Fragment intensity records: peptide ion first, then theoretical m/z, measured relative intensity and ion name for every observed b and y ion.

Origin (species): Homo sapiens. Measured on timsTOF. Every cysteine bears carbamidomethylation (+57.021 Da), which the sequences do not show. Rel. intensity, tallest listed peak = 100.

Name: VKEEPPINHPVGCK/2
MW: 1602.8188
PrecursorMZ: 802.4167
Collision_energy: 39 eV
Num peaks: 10
463.233 100 y(4)
486.256 70 b(4)
560.286 83 y(5)
583.309 94 b(5)
697.345 30 y(6)
793.445 83 b(7)
811.388 85 y(7)
1021.525 63 y(9)
1044.547 92 b(9)
1118.578 85 y(10)

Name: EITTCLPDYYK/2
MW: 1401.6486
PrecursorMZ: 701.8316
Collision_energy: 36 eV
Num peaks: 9
473.239 72 y(3)
588.266 31 y(4)
605.260 37 b(5)
685.319 100 y(5)
718.344 67 b(6)
798.403 91 y(6)
958.434 55 y(7)
1059.482 31 y(8)
1160.529 48 y(9)

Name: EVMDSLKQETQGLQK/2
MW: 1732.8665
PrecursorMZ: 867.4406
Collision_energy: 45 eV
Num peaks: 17
275.171 100 y(2)
360.159 91 b(3)
388.255 42 y(3)
445.277 66 y(4)
475.186 63 b(4)
562.218 23 b(5)
573.336 57 y(5)
674.383 41 y(6)
675.302 20 b(6)
803.426 39 y(7)
931.455 43 b(8)
931.484 61 y(8)
1059.579 92 y(9)
1060.498 52 b(9)
1172.663 18 y(10)
1259.695 33 y(11)
1459.710 16 b(13)

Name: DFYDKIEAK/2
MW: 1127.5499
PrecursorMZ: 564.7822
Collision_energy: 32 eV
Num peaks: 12
218.150 42 y(2)
347.193 58 y(3)
426.166 36 b(3)
460.277 100 y(4)
541.193 38 b(4)
588.372 57 y(5)
669.288 35 b(5)
703.398 68 y(6)
782.372 47 b(6)
866.462 75 y(7)
911.415 30 b(7)
982.452 48 b(8)

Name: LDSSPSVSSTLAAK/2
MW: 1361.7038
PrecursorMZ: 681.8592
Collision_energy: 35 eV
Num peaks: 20
229.118 25 b(2)
289.187 6 y(3)
316.150 33 b(3)
402.271 19 y(4)
403.182 11 b(4)
500.235 14 b(5)
503.319 34 y(5)
587.267 6 b(6)
590.351 33 y(6)
677.383 57 y(7)
686.336 4 b(7)
776.451 30 y(8)
860.400 10 b(9)
863.483 33 y(9)
960.536 100 y(10)
1047.568 23 y(11)
1134.600 15 y(12)
1145.568 13 b(12)
1216.606 10 b(13)
1249.627 5 y(13)

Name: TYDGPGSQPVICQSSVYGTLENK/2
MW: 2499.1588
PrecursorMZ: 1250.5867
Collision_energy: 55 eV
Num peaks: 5
261.156 65 y(2)
437.167 100 b(4)
604.330 34 y(5)
661.352 44 y(6)
806.332 7 b(8)

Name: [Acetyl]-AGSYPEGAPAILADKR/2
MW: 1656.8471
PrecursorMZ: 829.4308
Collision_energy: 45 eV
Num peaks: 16
258.108 100 b(3)
303.214 75 y(2)
418.241 34 y(3)
421.172 82 b(4)
489.278 45 y(4)
602.362 73 y(5)
647.267 75 b(6)
704.289 9 b(7)
715.446 37 y(6)
775.326 32 b(8)
786.483 59 y(7)
883.536 87 y(8)
954.573 56 y(9)
1011.595 69 y(10)
1140.637 65 y(11)
1237.690 24 y(12)

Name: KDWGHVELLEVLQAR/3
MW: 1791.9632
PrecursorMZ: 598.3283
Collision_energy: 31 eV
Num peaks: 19
312.648 62 b(5)^2
362.182 4 b(6)^2
374.215 22 y(3)
426.704 39 b(7)^2
483.246 40 b(8)^2
487.299 32 y(4)
539.788 39 b(9)^2
586.367 29 y(5)
604.309 24 b(10)^2
624.289 19 b(5)
653.878 8 y(11)^2
715.410 100 y(6)
723.357 21 b(6)
775.428 4 y(13)^2
828.494 27 y(7)
852.400 13 b(7)
941.578 21 y(8)
965.484 23 b(8)
1070.620 11 y(9)

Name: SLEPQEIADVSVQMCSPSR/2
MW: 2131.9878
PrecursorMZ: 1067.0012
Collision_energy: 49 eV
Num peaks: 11
359.204 100 y(3)
446.236 45 y(4)
606.266 45 y(5)
684.320 80 b(6)
797.404 20 b(7)
865.365 8 y(7)
868.441 64 b(8)
1051.466 44 y(9)
1150.534 30 y(10)
1265.561 18 y(11)
1336.598 36 y(12)